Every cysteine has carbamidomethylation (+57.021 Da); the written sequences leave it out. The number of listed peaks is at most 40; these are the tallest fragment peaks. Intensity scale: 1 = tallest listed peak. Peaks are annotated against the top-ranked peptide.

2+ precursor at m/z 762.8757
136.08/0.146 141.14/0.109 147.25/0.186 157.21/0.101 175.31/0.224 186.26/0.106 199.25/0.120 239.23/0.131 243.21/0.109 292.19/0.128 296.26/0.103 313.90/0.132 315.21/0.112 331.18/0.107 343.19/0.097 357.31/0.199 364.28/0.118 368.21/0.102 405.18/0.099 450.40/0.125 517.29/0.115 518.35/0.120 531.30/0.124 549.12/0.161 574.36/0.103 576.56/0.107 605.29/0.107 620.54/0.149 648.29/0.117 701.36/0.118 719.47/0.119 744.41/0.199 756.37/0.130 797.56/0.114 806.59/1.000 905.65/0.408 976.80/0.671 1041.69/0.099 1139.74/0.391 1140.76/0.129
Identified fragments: y1 = 175.31 | y3 = 450.40 | y5 = 620.54 | y7 = 806.59 | y8 = 905.65 | y9 = 976.80 | y10 = 1139.74 | b4 = 315.21 | b8 = 719.47 | y1-H2O = 157.21 | b6-H2O = 531.30 | y10 isotope = 1140.76
Proposed sequence: GEGAAYAVGEAVQFR (prob. 0.99)
PTMs: none; Share of listed intensity explained: 50%; From protein: DUF4384 domain-containing protein (DR_1021, Q9RVK6); Protein positions: 47-61; Observed mass: 1523.737 Da; Residues whose order the peaks leave open: G1-A4, G9-E10, A11-V12, Q13-F14

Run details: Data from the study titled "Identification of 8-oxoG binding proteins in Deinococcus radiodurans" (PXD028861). The sample is from Deinococcus radiodurans R1 = ATCC 13939 = DSM 20539. Experimental condition: strain: R1 (ATCC 13939); material: whole-cell lysate; genotype: wild type; treatment: 8-oxoG-modified RNA bait; medium: TGY; time: harvested at OD600 0.8; extract: RNA affinity pull-down eluate. Enzyme: trypsin. Fragmentation method: HCD. Fragment masses are of low resolution, good to about 0.5 m/z.